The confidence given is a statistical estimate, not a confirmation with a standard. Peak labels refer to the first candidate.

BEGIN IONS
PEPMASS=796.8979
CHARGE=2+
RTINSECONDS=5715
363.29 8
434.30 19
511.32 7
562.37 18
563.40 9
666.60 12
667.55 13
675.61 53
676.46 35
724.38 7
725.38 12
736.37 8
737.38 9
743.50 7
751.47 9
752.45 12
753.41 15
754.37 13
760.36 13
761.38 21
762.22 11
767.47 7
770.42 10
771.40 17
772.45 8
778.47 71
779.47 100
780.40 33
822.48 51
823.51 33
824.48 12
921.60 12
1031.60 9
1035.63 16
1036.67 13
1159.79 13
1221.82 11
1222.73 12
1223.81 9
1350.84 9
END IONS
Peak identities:
363.29: y3
434.30: y4
562.37: y5
822.48: y7
921.60: y8
1035.63: y9
1221.82: y11
1350.84: y12
771.40: b7
1031.60: b9
1159.79: b10
753.41: b7-H2O
743.50: a7
675.61: y6 or y12++
563.40: y5 M+1
772.45: b7 M+1
823.51: y7 M+1
1036.67: y9 M+1
Likeliest peptide: LEQ[Deamidated]GENVFLQATDK
Reliability: low
Lower-ranked matches: LEQGEN[Deamidated]VFLQATDK - low
Protein: Complement C1q subcomponent subunit B (C1QB, P02746) | Protein positions: 216-229 | Observed mass: 1591.781 Da

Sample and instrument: Sample from Homo sapiens. Sample details: material: carotid atherosclerotic plaque tissue; clinical group: carotid atherosclerosis; method: SDS-PAGE in-gel tryptic digest, label-free LC-MS/MS; fraction: gel band 17. The digestion used trypsin. Frag. method: CID. Low-resolution MS/MS; allow 0.5 m/z on fragment masses.